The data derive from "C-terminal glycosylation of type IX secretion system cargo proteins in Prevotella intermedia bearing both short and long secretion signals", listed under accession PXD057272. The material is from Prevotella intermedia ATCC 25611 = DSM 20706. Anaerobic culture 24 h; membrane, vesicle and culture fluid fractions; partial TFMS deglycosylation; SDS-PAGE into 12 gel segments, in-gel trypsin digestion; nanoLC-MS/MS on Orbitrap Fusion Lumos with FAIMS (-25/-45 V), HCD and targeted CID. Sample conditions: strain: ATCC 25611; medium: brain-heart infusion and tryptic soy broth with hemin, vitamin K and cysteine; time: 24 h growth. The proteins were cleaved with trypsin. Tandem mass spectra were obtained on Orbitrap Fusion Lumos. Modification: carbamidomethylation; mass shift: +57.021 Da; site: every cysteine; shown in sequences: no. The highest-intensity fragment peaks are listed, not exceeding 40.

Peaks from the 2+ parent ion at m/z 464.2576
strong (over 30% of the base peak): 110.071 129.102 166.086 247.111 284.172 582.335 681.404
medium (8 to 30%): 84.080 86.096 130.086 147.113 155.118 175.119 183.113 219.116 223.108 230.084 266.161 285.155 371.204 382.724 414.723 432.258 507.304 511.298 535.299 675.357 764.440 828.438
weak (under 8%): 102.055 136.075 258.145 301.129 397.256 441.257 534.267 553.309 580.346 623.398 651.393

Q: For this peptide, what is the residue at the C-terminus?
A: Lysine (K).

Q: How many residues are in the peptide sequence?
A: 8 amino acid residues.

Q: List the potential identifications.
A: VM[+15.9949]VANIHK
P(correct): 0.99

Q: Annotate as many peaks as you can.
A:
681.404  y6
110.071  Imm-H
284.172  y2
247.111  b2
582.335  y5
129.102  y1-H2O
147.113  y1
183.113  b2-CH4SO
266.161  y2-H2O
414.723  y7²⁺
84.080  Imm-K-NH3
86.096  Imm-L/I
828.438  y7
382.724  y7-CH4SO²⁺
130.086  y1-NH3
764.440  y7-CH4SO
432.258  parent-CH4SO²⁺
219.116  a2
511.298  y4
285.155  int VAN
580.346  b6-CH4SO
397.256  y3

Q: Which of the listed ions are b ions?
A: b2.

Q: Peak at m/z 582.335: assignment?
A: m/z 582.335 is assigned as y5, that is, the last 5 residues (ANIHK), charge 1+.

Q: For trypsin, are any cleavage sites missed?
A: Count: 0.